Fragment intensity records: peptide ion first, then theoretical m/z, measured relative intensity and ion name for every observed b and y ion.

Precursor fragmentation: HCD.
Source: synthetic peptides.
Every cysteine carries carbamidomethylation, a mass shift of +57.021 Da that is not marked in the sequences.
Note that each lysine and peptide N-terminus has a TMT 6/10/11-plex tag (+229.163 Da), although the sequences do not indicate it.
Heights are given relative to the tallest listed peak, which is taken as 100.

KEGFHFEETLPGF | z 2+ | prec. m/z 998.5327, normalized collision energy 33
166.086,15 [y1] 223.108,4 [y2] 320.160,49 [y3] 433.245,7 [y4] 587.428,15 [b1] 602.848,39 [b6^2]
667.369,66 [b7^2] 716.471,8 [b2] 731.890,100 [b8^2] 782.414,76 [b9^2] 838.956,26 [b10^2] 915.993,5 [b12^2]
920.561,8 [b4] 1057.620,7 [b5] 1204.688,1 [b6] 1333.730,1 [b7] 1462.773,1 [b8]

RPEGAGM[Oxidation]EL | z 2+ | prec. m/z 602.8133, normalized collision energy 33
132.102,14 [y1] 261.145,9 [y2] 335.198,6 [b4^2] 370.716,9 [b5^2] 386.271,36 [b1] 399.227,21 [b6^2]
408.180,5 [y3] 472.745,37 [b7^2] 537.266,100 [b8^2] 593.260,8 [y6] 612.367,23 [b3] 669.388,3 [b4]
740.425,9 [b5] 797.447,10 [b6] 819.355,12 [y8] 944.482,8 [b7] 1073.525,4 [b8]

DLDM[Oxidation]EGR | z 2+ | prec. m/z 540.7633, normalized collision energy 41
175.119,28 [y1] 232.140,74 [y2] 345.197,35 [b1] 361.183,10 [y3] 458.281,17 [b2] 508.218,3 [y4]
573.308,100 [b3] 720.344,4 [b4] 736.329,1 [y6] 849.386,1 [b5] 906.408,1 [b6]

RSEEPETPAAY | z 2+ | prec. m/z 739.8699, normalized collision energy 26
182.081,7 [y1] 253.118,9 [y2] 324.155,2 [y3] 386.271,2 [b1] 414.724,1 [b5^2] 421.208,33 [y4]
479.246,11 [b6^2] 522.256,7 [y5] 529.769,21 [b7^2] 578.296,7 [b8^2] 602.346,5 [b3] 613.814,72 [b9^2]
649.333,100 [b10^2] 731.389,44 [b4] 748.351,10 [y7] 877.394,1 [y8] 957.484,12 [b6] 1058.532,29 [b7]
1226.621,6 [b9] 1297.659,3 [b10]

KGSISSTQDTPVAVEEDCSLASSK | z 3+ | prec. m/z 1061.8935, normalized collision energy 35
366.244,6 [b3^2] 376.276,33 [y1] 422.786,6 [b4^2] 463.308,33 [y2] 466.302,10 [b5^2] 509.818,10 [b6^2]
550.340,54 [y3] 560.342,12 [b7^2] 587.428,13 [b1] 621.377,53 [y4] 624.372,15 [b8^2] 644.450,4 [b2]
681.885,100 [b9^2] 731.482,10 [b3] 732.409,44 [b10^2] 734.461,18 [y5] 780.935,8 [b11^2] 821.493,20 [y6]
830.470,21 [b12^2] 844.566,9 [b4] 865.988,13 [b13^2] 915.522,5 [b14^2] 931.598,8 [b5] 980.044,3 [b15^2]
981.524,24 [y7] 1018.630,8 [b6] 1044.565,3 [b16^2] 1096.551,16 [y8] 1119.677,7 [b7] 1225.593,16 [y9]
1247.736,7 [b8] 1354.636,21 [y10] 1362.763,32 [b9] 1453.704,11 [y11] 1463.811,15 [b10] 1524.741,8 [y12]
1659.932,3 [b12] 1720.862,4 [y14]

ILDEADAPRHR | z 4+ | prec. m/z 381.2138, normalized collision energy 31
175.119,38 [y1] 283.169,15 [y4^2] 312.178,7 [y2] 318.688,100 [y5^2] 343.254,99 [b1] 376.202,52 [y6^2]
411.720,49 [y7^2] 456.338,44 [b2] 476.241,30 [y8^2] 533.755,19 [y9^2] 565.332,2 [y4] 571.365,51 [b3]
636.369,1 [y5] 700.408,11 [b4]

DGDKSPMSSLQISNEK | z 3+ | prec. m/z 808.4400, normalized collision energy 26
376.276,50 [y1] 517.246,25 [b3] 682.350,25 [b9^2] 706.393,100 [y4] 738.892,75 [b10^2] 802.921,100 [b11^2]
819.477,50 [y5] 859.463,100 [b12^2] 947.536,25 [y6] 954.037,50 [y13^2]

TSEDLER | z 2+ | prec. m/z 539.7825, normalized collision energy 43
175.119,78 [y1] 304.162,5 [y2] 331.218,10 [b1] 417.246,60 [y3] 418.250,19 [b2] 532.273,10 [y4]
547.292,16 [b3] 661.315,6 [y5] 662.319,100 [b4] 748.347,8 [y6] 775.404,15 [b5]

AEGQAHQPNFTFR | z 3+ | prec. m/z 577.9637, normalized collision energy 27
175.119,7 [y1] 391.203,4 [y6^2] 412.217,48 [b6^2] 476.246,85 [b7^2] 523.762,7 [y8^2] 615.330,15 [b4]
684.346,4 [y5] 686.367,41 [b5] 781.399,100 [y6] 823.426,15 [b6] 909.458,19 [y7]

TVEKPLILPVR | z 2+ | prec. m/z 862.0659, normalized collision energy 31
175.119,76 [y1] 331.218,47 [b1] 371.240,45 [y3] 430.286,33 [b2] 484.324,27 [y4] 559.329,51 [b3]
563.865,18 [b6^2] 582.905,82 [y8^2] 597.408,9 [y5] 620.407,48 [b7^2] 647.426,20 [y9^2] 676.950,100 [b8^2]
696.961,20 [y10^2] 775.010,25 [b10^2] 807.545,78 [y7] 916.587,63 [b4] 1126.724,20 [b6] 1164.803,62 [y8]
1239.808,45 [b7] 1293.846,38 [y9] 1352.892,54 [b8] 1392.914,35 [y10] 1549.013,35 [b10]

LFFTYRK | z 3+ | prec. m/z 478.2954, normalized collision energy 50
266.692,1 [y2^2] 343.254,100 [b1] 348.224,1 [y3^2] 376.276,37 [y1] 490.323,67 [b2] 637.391,17 [b3]
695.440,1 [y3] 738.439,4 [b4]

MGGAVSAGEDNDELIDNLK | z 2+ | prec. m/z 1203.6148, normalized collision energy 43
361.211,37 [b1] 376.276,66 [y1] 418.232,21 [b2] 475.254,60 [b3] 489.360,28 [y2] 546.291,100 [b4]
603.403,46 [y3] 645.359,52 [b5] 718.430,18 [y4] 732.391,36 [b6] 803.428,15 [b7] 831.514,8 [y5]
860.450,9 [b8] 944.598,4 [y6] 989.492,9 [b9] 1104.519,10 [b10] 1333.589,8 [b12] 1462.632,5 [b13]

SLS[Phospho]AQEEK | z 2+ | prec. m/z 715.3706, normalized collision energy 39
317.202,82 [b1] 376.276,100 [y1] 430.286,33 [b2] 505.318,36 [y2] 634.361,23 [y3] 762.419,17 [y4]
833.457,23 [y5]